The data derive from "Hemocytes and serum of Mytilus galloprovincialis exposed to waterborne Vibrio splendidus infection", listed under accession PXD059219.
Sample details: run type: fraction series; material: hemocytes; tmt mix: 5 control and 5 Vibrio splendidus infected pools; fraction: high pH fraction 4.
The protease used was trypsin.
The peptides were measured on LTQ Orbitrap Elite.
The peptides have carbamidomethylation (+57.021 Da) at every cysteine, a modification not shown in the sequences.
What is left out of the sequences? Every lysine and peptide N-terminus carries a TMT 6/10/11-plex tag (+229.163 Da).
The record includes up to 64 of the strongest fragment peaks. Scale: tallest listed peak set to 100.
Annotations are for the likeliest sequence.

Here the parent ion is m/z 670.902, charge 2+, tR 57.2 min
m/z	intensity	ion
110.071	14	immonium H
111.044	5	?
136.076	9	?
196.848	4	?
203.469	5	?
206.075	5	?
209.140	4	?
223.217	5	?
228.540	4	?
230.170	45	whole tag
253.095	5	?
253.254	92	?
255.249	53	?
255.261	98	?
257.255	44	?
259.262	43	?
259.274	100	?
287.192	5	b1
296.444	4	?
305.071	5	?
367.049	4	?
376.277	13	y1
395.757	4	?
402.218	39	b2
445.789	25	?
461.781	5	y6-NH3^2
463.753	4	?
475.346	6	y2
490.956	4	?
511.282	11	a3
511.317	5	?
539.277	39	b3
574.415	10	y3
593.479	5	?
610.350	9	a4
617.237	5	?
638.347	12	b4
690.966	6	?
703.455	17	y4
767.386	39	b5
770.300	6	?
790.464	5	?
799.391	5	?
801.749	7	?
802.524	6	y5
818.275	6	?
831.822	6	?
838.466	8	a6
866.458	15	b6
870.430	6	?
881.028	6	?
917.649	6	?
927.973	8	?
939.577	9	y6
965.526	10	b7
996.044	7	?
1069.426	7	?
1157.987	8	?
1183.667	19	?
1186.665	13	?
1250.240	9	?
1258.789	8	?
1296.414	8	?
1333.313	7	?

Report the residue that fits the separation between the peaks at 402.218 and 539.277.
The gap equals 137.059 and corresponds to histidine (H), which has a residue mass of 137.059.

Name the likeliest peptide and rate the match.
GDHVEVVK [secure, 99%]

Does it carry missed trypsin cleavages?
No.

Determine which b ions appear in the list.
b1, b2, b3, b4, b5, b6 and b7.